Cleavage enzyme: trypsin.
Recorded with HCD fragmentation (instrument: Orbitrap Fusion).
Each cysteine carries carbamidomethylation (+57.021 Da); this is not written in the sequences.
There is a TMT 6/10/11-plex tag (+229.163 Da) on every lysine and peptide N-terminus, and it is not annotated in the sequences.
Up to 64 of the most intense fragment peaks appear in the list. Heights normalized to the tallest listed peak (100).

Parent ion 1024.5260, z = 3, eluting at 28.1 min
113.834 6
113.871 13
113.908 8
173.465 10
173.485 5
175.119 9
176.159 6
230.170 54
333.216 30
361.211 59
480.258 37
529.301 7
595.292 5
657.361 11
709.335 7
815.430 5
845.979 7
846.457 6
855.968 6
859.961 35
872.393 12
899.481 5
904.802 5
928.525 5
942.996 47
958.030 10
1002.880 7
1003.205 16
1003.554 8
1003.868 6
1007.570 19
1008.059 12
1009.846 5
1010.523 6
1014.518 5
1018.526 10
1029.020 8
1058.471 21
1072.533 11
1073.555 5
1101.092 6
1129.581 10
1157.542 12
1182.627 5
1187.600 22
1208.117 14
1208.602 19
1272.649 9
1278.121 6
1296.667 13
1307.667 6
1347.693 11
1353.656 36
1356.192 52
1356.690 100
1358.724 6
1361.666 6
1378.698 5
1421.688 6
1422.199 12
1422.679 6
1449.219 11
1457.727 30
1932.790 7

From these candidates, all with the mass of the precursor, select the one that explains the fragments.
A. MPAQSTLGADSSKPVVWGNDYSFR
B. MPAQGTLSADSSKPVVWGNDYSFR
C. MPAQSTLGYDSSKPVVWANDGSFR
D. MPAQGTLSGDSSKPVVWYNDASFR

Final answer: D, MPAQGTLSGDSSKPVVWYNDASFR.

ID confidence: very high
Labelled peaks:
ion	m/z
y1 +R	175.12
y4 +ASF	480.26
y5 +D	595.29
y6 +N	709.34
y7 +Y	872.39
y8 +W	1058.47
y9 +V	1157.54
y11 +PV	1353.66
y12++ +K	855.97
y13++ +S	899.48
y14++ +S	943.00
y16++ +GD	1029.02
y17++ +S	1072.53
y20++ +GTL	1208.12
y22++ +AQ	1307.67
y23++ +P	1356.19
b1 +M	361.21
b3 +PA	529.30
b4 +Q	657.36
b6 +GT	815.43
b7 +L	928.53
b10 +SGD	1187.60
b12 +SS	1361.67
b13++ +K	859.96
b15++ +PV	958.03
b16++ +V	1007.57
b20++	1296.67
b23++ +ASF	1449.22
y23-NH3++	1347.69
a1	333.22
parent-H2O+++	1018.53
intact tag	230.17
y23++ 13C	1356.69